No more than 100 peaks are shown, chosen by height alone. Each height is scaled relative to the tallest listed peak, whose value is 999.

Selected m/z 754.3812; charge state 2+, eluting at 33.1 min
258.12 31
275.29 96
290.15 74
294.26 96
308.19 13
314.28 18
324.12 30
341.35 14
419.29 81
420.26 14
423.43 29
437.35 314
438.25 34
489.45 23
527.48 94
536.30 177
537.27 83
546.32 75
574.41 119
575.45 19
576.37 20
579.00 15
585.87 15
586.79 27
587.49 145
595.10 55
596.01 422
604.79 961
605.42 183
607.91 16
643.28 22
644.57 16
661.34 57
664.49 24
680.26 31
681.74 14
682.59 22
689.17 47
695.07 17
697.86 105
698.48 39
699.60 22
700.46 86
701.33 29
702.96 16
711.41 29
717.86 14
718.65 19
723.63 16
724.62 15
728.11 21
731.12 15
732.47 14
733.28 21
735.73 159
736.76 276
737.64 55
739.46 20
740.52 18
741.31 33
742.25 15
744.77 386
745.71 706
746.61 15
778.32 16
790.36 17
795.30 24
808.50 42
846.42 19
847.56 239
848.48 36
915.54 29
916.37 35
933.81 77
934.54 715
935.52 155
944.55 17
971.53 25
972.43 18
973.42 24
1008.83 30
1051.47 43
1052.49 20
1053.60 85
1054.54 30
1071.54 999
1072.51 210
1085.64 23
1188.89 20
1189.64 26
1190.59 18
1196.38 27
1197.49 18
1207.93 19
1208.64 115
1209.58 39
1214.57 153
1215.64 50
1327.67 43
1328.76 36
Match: IWHHSFYNELR(+6.02)
Estimated confidence: 0.99
Could also be: n/a
Modified residues: a heavy SILAC label on R11
Elemental formula: C65[13C]6H96N20O17
Calculated monoisotopic mass: 1506.7464 Da
Error: +1.0 ppm
Share of listed intensity explained: 70%
Backbone bonds with an ion: 10 of 10
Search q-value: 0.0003
Neutral mass: 1506.748 Da
Order not shown by the fragments: none
Peak assignments: 294.26: y2; 419.29: b3-18; 420.26: b3-18 M+1; 423.43: y3; 437.35: b3; 438.25: b3 M+1; 527.48: y8-18(2+); 536.30: y8(2+); 546.32: a4; 574.41: b4; 575.45: b4 M+1; 596.01: y9-18(2+); 604.79: y9(2+); 643.28: b5-18; 661.34: b5; 697.86: y10(2+); 700.46: y5; 701.33: y5 M+1; 745.71: parent-18(2+); 808.50: b6; 847.56: y6; 848.48: y6 M+1; 934.54: y7; 935.52: y7 M+1; 971.53: b7; 972.43: b7 M+1; 1053.60: y8-18; 1071.54: y8; 1072.51: y8 M+1; 1085.64: b8; 1208.64: y9; 1209.58: y9 M+1; 1214.57: b9; 1215.64: b9 M+1; 1327.67: b10; 1328.76: b10 M+1

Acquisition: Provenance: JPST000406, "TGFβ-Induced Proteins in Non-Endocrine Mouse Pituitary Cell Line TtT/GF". Derived from Mus musculus. Sample details: strain: TtT/GF; material: cultured cells; silac mix: vehicle (light) and TGFβ (heavy); fraction: fraction 16. The digestion used trypsin. Measured on LTQ Orbitrap. Fragment tolerance: 0.5 m/z.